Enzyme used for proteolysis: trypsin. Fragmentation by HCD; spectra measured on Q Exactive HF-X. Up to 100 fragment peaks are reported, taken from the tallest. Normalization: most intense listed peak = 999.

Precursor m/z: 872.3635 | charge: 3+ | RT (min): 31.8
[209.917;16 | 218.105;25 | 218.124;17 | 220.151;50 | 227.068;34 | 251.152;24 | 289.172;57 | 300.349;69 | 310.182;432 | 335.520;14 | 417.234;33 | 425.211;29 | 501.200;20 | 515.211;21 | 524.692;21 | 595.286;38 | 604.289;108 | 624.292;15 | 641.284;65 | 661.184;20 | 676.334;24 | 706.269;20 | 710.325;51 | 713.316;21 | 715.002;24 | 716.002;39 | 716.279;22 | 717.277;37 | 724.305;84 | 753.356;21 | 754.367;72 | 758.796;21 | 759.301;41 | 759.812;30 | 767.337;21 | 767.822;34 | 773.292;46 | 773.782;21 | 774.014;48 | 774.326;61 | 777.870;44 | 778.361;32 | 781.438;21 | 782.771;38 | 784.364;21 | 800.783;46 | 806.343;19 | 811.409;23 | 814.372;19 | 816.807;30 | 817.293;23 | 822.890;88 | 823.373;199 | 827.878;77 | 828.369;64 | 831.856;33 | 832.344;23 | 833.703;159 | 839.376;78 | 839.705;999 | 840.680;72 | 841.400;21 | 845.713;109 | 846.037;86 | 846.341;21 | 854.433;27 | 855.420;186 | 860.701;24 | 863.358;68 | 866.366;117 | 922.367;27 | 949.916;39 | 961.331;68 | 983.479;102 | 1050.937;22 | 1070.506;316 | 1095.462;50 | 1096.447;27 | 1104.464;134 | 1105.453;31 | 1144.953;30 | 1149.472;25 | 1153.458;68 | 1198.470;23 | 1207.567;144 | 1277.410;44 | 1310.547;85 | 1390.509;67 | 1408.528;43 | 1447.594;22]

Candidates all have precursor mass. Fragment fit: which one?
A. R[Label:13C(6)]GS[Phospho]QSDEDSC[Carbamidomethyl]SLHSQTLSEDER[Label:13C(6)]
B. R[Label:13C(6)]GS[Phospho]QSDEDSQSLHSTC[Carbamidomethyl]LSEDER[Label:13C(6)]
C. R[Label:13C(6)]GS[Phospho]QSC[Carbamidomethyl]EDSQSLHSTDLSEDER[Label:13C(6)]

A

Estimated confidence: 95%
Annotated peaks:
| m/z | ion |
|---|---|
| 220.151 | b2 |
| 251.152 | int. LH |
| 289.172 | b3-98 |
| 310.182 | y2 |
| 417.234 | b4-98 |
| 425.211 | y3 |
| 515.211 | b4 |
| 524.692 | b9(2+) |
| 595.286 | y10-18(2+) |
| 604.289 | y10(2+) |
| 641.284 | y5 |
| 717.277 | b6 |
| 724.305 | b13-98(2+) |
| 754.367 | y6 |
| 767.822 | b14-98(2+) |
| 773.292 | b13(2+) |
| 784.364 | y13(2+) |
| 816.807 | b14(2+) |
| 827.878 | y14(2+) |
| 831.856 | b15-98(2+) |
| 839.705 | precursor-98(3+) |
| 855.420 | y7 |
| 863.358 | b8-98 |
| 866.366 | precursor-18(3+) |
| 922.367 | b16-18(2+) |
| 949.916 | y16(2+) |
| 961.331 | b8 |
| 983.479 | y8 |
| 1050.937 | y18(2+) |
| 1070.506 | y9 |
| 1104.464 | b20-98(2+) |
| 1144.953 | b20-17(2+) |
| 1149.472 | y20-98(2+) |
| 1153.458 | b20(2+) |
| 1198.470 | y20(2+) |
| 1207.567 | y10 |
| 1277.410 | b11-18 |
| 1310.547 | b12-98 |
| 1390.509 | b12-18 |
| 1408.528 | b12 |
| 1447.594 | b13-98 |